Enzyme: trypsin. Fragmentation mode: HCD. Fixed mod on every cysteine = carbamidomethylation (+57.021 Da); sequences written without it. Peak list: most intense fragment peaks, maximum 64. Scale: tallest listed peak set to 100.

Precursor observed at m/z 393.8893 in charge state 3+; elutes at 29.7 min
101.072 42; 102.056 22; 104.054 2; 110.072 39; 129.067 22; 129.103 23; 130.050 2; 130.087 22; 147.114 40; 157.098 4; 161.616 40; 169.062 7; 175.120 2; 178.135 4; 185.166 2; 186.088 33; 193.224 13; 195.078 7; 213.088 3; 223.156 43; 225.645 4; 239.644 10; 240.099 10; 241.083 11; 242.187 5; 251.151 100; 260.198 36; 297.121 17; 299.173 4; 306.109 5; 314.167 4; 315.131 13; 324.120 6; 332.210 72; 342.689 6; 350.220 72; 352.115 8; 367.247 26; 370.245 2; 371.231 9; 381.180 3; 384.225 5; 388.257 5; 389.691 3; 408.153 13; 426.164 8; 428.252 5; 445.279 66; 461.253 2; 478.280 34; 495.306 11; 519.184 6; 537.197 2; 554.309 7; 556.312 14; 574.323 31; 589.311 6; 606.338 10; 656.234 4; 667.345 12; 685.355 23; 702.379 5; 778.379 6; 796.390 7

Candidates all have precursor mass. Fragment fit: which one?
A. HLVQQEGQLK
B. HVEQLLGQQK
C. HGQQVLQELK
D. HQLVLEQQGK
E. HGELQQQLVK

Choice A (HLVQQEGQLK). Matched b and y fragment ions: 11 for A, 1 for B, 2 for C, 4 for D and 1 for E.

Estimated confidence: 99%
Ions assigned:
147.114  y1
260.198  y2
388.257  y3
445.279  y4
574.323  y5
702.379  y6
251.151  b2
350.220  b3
478.280  b4
239.644  b4^2
606.338  b5
129.103  y1-18
130.087  y1-17
242.187  y2-18
370.245  y3-18
371.231  y3-17
428.252  y4-17
556.312  y5-18
685.355  y6-17
342.689  y6-18^2
332.210  b3-18
461.253  b4-17
589.311  b5-17
223.156  a2
186.088  int GQ
297.121  int QEG-18
299.173  int GQL
315.131  int QEG
101.072  Imm-Q
102.056  Imm-E
110.072  Imm-H